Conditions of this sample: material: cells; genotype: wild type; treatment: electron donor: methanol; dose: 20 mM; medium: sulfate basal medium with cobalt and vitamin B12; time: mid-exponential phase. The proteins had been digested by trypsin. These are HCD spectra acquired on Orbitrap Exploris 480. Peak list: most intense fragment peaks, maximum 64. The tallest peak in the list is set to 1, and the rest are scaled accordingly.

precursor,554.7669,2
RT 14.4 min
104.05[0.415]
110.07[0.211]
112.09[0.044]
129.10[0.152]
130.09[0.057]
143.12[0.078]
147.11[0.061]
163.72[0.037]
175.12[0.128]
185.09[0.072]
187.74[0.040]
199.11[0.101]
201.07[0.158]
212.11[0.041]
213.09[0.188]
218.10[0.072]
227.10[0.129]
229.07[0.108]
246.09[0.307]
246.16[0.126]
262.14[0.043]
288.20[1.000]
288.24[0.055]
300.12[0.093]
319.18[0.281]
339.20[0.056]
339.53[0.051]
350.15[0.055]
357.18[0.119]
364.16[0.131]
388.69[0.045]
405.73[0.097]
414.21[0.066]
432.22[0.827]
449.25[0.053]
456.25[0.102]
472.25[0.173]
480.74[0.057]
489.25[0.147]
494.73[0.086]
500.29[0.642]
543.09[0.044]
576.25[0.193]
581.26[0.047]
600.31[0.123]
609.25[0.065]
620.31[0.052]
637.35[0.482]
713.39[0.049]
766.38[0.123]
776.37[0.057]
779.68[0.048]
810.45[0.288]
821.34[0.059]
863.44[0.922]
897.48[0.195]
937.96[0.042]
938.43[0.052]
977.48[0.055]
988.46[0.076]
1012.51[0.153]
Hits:
1. MNPEHPDLR	very strong
Modified residues: none | Chemical formula: C46H73N15O15S | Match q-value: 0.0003 | Source protein: Pyruvate:ferredoxin oxidoreductase (nifJ, A0A4P6HK05) | Position in protein: 208-216 | Neutral mass: 1107.519 Da
Peak labels:
104.05[0.415] <immonium M>
110.07[0.211] <immonium H>
112.09[0.044] <immonium R-NH3>
129.10[0.152] <?>
130.09[0.057] <?>
143.12[0.078] <?>
147.11[0.061] <?>
163.72[0.037] <?>
175.12[0.128] <y1>
185.09[0.072] <int PD-CO>
187.74[0.040] <?>
199.11[0.101] <int PE-CO>
201.07[0.158] <?>
212.11[0.041] <?>
213.09[0.188] <int PD>
218.10[0.072] <a2>
227.10[0.129] <int PE>
229.07[0.108] <b2-NH3>
246.09[0.307] <b2>
246.16[0.126] <?>
262.14[0.043] <?>
288.20[1.000] <y2>
288.24[0.055] <?>
300.12[0.093] <?>
319.18[0.281] <y5 2+>
339.20[0.056] <?>
339.53[0.051] <?>
350.15[0.055] <int HPD>
357.18[0.119] <?>
364.16[0.131] <int PEH>
388.69[0.045] <?>
405.73[0.097] <?>
414.21[0.066] <?>
432.22[0.827] <y7 2+>
449.25[0.053] <?>
456.25[0.102] <?>
472.25[0.173] <?>
480.74[0.057] <?>
489.25[0.147] <y8 2+>
494.73[0.086] <?>
500.29[0.642] <y4>
543.09[0.044] <?>
576.25[0.193] <int PEHPD>
581.26[0.047] <a5>
600.31[0.123] <?>
609.25[0.065] <b5>
620.31[0.052] <y5-NH3>
637.35[0.482] <y5>
713.39[0.049] <?>
766.38[0.123] <y6>
776.37[0.057] <?>
779.68[0.048] <?>
810.45[0.288] <?>
821.34[0.059] <?>
863.44[0.922] <y7>
897.48[0.195] <?>
937.96[0.042] <?>
938.43[0.052] <?>
977.48[0.055] <y8>
988.46[0.076] <?>
1012.51[0.153] <?>